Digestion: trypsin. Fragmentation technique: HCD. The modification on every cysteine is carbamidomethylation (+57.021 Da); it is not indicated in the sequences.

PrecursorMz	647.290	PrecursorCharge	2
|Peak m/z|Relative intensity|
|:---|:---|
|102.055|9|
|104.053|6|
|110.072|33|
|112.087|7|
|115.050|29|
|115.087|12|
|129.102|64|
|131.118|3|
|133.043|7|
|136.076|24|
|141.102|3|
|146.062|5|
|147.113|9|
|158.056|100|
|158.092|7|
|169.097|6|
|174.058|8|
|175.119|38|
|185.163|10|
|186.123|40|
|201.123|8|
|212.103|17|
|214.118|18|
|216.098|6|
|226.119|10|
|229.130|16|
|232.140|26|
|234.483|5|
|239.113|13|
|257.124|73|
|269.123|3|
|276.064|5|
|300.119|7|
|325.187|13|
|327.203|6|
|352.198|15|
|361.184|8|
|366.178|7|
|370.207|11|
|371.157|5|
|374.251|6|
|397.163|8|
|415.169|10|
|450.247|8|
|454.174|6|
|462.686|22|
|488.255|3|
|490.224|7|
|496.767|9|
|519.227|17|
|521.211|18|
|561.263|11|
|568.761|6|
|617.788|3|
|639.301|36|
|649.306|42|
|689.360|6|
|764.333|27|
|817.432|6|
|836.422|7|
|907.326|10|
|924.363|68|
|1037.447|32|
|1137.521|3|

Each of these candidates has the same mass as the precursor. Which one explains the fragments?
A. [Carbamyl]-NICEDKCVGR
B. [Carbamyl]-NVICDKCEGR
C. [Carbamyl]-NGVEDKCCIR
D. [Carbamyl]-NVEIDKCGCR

Chosen: B ([Carbamyl]-NVICDKCEGR). The b and y ions that match come to 4 for A, 14 for B, 3 for C and 6 for D.

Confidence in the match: near certain, 99%
What each peak is:
y1 +R 175.119
y2 +G 232.140
y3 +E 361.184
y4 +C 521.211
y5 +K 649.306
y6 +D 764.333
y7 +C 924.363
y7^2 462.686
y8 +I 1037.447
y8^2 519.227
y9^2 +V 568.761
b1 +[Carbamyl]-N 158.056
b2 +V 257.124
b3 +I 370.207
y1-NH3 158.092
y7-NH3^2 454.174
b2-H2O 239.113
b3-H2O 352.198
a2 229.130
int(CD) 276.064
immonium E 102.055
immonium R-NH3 112.087
immonium C(cam) 133.043